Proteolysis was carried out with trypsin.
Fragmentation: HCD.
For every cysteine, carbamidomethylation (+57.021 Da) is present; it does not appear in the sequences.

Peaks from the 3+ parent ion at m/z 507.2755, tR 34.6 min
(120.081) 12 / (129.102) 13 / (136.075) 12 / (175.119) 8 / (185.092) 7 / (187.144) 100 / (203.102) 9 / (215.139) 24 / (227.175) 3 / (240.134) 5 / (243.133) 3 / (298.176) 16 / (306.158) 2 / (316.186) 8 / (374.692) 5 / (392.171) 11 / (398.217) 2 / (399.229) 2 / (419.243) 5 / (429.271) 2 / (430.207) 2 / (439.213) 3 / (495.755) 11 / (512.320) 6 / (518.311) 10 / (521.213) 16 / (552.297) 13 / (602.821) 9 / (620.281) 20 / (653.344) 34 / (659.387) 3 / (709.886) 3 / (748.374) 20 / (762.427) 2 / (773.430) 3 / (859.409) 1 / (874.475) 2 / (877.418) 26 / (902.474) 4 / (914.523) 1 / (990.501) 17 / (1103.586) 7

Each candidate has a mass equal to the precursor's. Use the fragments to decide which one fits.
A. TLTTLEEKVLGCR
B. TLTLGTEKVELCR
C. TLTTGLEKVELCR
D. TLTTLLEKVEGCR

Best fit: D
Matched b and y ion counts: 11 for A, 7 for B, 8 for C and 17 for D.

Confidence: near certain
Identified fragments: y(1) +R (175.12); y(3) +GC (392.17); y(4) +E (521.21); y(5) +V (620.28); y(6) +K (748.37); y(6)²⁺ (374.69); y(7) +E (877.42); y(7)²⁺ (439.21); y(8) +L (990.50); y(8)²⁺ (495.76); y(9) +L (1103.59); y(9)²⁺ (552.30); y(10)²⁺ +T (602.82); y(11)²⁺ +T (653.34); y(12)²⁺ +L (709.89); b(2) +TL (215.14); b(3) +T (316.19); y(7)-H2O (859.41); y(7)-H2O²⁺ (430.21); b(3)-H2O (298.18); a(2) (187.14); int TT-H2O (185.09); int TT (203.10); int LL (227.18); int LE (243.13); int LTTL (429.27)